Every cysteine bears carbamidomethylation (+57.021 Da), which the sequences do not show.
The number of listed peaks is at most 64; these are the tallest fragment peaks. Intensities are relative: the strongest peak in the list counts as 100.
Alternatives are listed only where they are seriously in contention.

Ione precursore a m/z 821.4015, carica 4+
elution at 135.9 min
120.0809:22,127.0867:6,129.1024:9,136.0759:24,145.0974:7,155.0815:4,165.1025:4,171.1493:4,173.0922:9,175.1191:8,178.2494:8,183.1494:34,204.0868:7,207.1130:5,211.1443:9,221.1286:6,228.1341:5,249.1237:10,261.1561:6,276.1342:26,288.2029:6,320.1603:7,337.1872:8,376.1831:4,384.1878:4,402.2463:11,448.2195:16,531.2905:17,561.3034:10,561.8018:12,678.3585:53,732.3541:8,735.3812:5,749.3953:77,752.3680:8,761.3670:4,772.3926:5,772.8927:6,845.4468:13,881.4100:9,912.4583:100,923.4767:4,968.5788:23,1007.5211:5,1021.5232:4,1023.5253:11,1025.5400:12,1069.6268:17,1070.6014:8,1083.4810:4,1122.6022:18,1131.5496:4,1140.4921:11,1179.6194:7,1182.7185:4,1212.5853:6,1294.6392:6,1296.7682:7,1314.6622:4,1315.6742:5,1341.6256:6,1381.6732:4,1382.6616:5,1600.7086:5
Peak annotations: 175.1191 = y1, 288.2029 = y2, 402.2463 = y3, 531.2905 = y4, 678.3585 = y5, 749.3953 = y6, 912.4583 = y7, 1025.5400 = y8, 1122.6022 = y9, 561.8018 = y9 2+, 1179.6194 = y10, 173.0922 = b2, 320.1603 = b3, 448.2195 = b4, 561.3034 = b5, 155.0815 = b2-H2O, 145.0974 = a2, 183.1494 = PI-CO internal, 211.1443 = PI internal, 228.1341 = AK[Formyl] internal, 276.1342 = FQ internal, 120.0809 = imm F, 136.0759 = imm Y
Likeliest peptide: TAFQISM[Oxidation]AK[Formyl]PRPNSAEESNGPIYAFENLR
How sure: 30%
Competing matches: anything else 70%
Observed mass: 3281.577 Da

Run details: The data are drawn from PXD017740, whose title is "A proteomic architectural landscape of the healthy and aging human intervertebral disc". Organism of origin: Homo sapiens. The sample: material: intervertebral disc; extract: 4M guanidine hydrochloride extract, tryptic peptides; fraction: high pH reversed-phase fraction 2. Digestion was done with trypsin. The spectra come from Orbitrap Fusion Lumos, and fragmentation was by HCD.